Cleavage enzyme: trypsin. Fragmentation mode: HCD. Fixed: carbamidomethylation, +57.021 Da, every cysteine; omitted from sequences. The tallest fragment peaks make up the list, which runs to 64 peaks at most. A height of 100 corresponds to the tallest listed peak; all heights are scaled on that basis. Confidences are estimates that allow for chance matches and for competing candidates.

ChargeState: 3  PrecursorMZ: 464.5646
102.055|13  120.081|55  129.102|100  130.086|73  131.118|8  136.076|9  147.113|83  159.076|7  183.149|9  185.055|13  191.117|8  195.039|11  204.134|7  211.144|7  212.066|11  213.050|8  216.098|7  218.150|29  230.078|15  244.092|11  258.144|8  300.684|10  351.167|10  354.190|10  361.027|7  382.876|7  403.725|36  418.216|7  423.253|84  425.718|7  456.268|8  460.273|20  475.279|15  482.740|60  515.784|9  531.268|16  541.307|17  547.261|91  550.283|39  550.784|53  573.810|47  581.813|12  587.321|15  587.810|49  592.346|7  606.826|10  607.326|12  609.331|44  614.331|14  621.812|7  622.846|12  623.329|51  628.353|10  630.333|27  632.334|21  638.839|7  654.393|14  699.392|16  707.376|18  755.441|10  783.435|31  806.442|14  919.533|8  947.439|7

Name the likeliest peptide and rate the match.
DNNEIVDKIM(ox)GK
Certainty: 0.99

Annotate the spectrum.
147.113 [y1], 204.134 [y2], 351.167 [y3], 592.346 [y5], 707.376 [y6], 354.190 [y6^2], 806.442 [y7], 403.725 [y7^2], 919.533 [y8], 460.273 [y8^2], 581.813 [y10^2], 638.839 [y11^2], 230.078 [b2], 129.102 [y1-H2O], 130.086 [y1-NH3], 515.784 [y9-H2O^2], 212.066 [b2-H2O], 213.050 [b2-NH3], 102.055 [imm E]

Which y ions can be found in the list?
y1, y2, y3, y5, y6, y7, y8, y10 and y11.

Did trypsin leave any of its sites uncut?
Missed after K8; count 1.

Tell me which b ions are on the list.
b2.